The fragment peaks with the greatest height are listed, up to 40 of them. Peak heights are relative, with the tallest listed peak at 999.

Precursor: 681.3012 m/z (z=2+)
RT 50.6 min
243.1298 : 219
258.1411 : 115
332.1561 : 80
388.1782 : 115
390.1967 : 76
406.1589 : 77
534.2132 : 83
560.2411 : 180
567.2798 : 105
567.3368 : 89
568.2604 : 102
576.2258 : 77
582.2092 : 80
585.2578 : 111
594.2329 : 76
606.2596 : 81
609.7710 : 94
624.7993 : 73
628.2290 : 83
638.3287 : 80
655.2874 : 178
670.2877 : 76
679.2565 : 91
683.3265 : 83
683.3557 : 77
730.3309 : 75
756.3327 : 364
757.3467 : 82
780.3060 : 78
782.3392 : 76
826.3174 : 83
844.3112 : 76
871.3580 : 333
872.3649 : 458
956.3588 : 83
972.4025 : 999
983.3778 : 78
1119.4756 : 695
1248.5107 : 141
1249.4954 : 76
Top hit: LEFTDTSYEEK - 99%
Elemental formula: C60H88N12O24
Monoisotopic mass: 1360.6034 Da
Mass error: -11.4 ppm
Backbone bonds with an ion: 7 of 10
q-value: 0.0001
Neutral mass: 1360.588 Da
Assigned peaks: b2 243.1298, y2-H2O 258.1411, b3 390.1967, y9 2+ 560.2411, y4 568.2604, b5 606.2596, y5 655.2874, y6 756.3327, y7 871.3580, y8 972.4025, y9 1119.4756, y10 1248.5107

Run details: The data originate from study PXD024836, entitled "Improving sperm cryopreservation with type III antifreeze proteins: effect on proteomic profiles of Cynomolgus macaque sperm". Recorded for this sample: organism: Macaca fascicularis; material: sperm. Peptides were produced with trypsin as the protease. Instrument: timsTOF Pro.